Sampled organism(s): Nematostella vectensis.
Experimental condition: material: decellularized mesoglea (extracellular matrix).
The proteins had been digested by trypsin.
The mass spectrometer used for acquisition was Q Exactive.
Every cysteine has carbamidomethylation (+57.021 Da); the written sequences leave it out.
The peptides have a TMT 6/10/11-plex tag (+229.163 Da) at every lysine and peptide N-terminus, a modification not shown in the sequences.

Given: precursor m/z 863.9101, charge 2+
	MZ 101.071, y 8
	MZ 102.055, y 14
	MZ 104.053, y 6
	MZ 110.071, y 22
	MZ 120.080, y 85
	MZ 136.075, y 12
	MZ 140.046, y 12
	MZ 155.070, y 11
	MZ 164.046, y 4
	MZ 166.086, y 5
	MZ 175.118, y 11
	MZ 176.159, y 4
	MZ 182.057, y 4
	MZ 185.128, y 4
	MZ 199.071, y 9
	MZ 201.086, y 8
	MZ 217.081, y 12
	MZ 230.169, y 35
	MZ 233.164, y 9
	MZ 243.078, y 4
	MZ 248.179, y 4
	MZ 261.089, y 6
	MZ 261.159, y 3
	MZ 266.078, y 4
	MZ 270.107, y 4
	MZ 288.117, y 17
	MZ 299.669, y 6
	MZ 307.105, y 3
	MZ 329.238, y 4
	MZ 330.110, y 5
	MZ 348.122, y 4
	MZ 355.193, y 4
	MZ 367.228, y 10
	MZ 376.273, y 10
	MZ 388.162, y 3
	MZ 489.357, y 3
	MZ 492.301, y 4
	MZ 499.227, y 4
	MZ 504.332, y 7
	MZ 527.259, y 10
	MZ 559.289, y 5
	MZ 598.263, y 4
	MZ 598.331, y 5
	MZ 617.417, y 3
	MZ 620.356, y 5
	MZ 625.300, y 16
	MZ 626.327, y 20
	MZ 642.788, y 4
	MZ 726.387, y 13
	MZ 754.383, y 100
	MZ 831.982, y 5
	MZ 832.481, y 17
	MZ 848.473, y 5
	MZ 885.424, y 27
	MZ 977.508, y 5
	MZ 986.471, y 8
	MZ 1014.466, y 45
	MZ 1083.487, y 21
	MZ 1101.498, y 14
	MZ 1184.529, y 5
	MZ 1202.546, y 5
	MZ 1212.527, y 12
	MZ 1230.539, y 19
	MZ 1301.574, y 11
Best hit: HCVQMESEAIFF
Reliability: high
Mods: only the fixed ones; Calculated monoisotopic mass: 1725.8058 Da; Error: -0.1 ppm; Share of listed intensity explained: 76%; Bond coverage: 10 of 11; Observed mass: 1725.806 Da; Order taken from the database: I10-F11
Peak identities: 166.09 y1 | 367.23 b1 | 527.26 b2 | 626.33 b3 | 754.38 b4 | 885.42 b5 | 1014.47 b6 | 1101.50 b7 | 1230.54 b8 | 1301.57 b9 | 499.23 b6-17(2+) | 1083.49 b7-18 | 1212.53 b8-18 | 598.33 a3 | 726.39 a4 | 986.47 a6 | 1202.55 a8 | 185.13 int(AI) | 199.07 int(ES-18) | 201.09 int(EA) | 217.08 int(ES) | 233.16 int(IF-28) | 243.08 int(ME-18) | 261.09 int(ME) | 261.16 int(IF) | 270.11 int(SEA-18) | 288.12 int(SEA) | 330.11 int(MES-18) | 348.12 int(MES) | 388.16 int(CVQ) | 101.07 imm(Q) | 102.06 imm(E) | 104.05 imm(M) | 110.07 imm(H) | 120.08 imm(F) | 230.17 cleaved tag